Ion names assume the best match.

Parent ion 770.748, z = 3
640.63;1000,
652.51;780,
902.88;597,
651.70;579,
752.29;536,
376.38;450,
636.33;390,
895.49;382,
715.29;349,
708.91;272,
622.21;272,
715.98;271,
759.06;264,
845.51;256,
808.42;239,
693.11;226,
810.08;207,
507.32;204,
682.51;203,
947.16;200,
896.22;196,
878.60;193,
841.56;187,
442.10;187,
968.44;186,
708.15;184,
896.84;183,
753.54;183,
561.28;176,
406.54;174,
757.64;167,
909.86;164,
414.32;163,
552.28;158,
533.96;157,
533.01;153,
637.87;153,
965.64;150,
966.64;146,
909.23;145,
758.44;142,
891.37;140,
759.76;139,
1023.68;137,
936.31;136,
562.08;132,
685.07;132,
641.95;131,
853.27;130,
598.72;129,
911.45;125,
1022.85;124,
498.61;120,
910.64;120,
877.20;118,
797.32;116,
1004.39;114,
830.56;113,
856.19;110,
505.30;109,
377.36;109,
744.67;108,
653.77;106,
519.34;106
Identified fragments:
376.38	y1 +K[TMT6plex]
507.32	y2 +M
622.21	y3 +D
808.42	y5 +DA
895.49	y6 +S
653.77	y10^2
414.32	b2 +[TMT6plex]-AI
561.28	b3 +F
552.28	b8^2
651.70	b10^2 +QA
752.29	b12^2 +LS
902.88	b15^2 +DAD
377.36	y1+i
Hits:
* [TMT6plex]-AIFPTMNVQALSDADMK[TMT6plex], 0.99
Theoretical neutral mass: 2309.2165 Da | Matched intensity: 28% | Cleavages seen: 10 of 16 | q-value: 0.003 | Source protein: Polysaccharide biosynthesis domain-containing protein (PAPYR_4281, A0ABQ8UM80) | Residues the ladder does not order: A1-I2, P4-N7, Q9-A10, D13-A14

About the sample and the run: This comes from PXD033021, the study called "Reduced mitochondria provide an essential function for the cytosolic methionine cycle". Material from Paratrimastix pyriformis was analysed. The sample: material: cells; tmt channels: differential centrifugation subcellular fractions (LOPIT). Protein digestion was performed with trypsin. Instrument: Orbitrap Fusion, CID. Fragment masses are of low resolution, good to about 0.5 m/z.